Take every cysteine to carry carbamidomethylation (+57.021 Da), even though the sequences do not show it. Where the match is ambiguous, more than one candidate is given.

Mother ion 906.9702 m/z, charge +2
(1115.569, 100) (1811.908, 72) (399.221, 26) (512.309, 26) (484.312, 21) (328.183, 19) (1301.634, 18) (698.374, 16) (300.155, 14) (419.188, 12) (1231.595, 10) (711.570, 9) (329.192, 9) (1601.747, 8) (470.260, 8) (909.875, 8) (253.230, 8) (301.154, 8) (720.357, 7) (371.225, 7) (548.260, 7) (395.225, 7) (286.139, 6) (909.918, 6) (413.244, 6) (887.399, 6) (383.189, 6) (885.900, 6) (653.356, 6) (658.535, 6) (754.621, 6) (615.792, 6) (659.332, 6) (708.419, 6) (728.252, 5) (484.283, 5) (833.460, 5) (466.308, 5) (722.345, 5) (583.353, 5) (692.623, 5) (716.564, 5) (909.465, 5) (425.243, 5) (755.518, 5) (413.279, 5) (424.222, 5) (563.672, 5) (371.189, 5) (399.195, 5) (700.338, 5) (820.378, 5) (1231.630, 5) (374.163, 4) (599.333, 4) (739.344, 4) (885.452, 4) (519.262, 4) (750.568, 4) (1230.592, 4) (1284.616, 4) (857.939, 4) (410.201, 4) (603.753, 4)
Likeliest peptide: VLDAIADPVAQTTVRDE, near certain
Modifications: none | Theoretical neutral mass: 1811.9265 Da | Precursor error: -0.4 ppm | Matched intensity: 45% | Cleavages seen: 8 of 16 | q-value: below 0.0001 | From protein: ORF6N domain protein (CCNA_03466, A0A0H3CDC7) | Protein positions: 160-176 | Species: Caulobacter vibrioides | Residues the ladder does not order: V1-D3, P8-Q11, T12-V14, R15-D16
Fragment annotation:
1115.569 y10
399.221 b4
512.309 b5
484.312 a5
328.183 b3
1301.634 y12
698.374 b7
300.155 internal LDA
419.188 y3
720.357 y6
615.792 y11 2+
833.460 b16 2+
583.353 b6
1230.592 y11
1284.616 y12-NH3

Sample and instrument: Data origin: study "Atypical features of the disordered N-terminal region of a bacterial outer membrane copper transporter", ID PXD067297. The sample was prepared from Caulobacter vibrioides NA1000. Recorded for this sample: strain: NA1000; medium: PYE. The digest was prepared with trypsin. Instrument of acquisition: timsTOF Pro.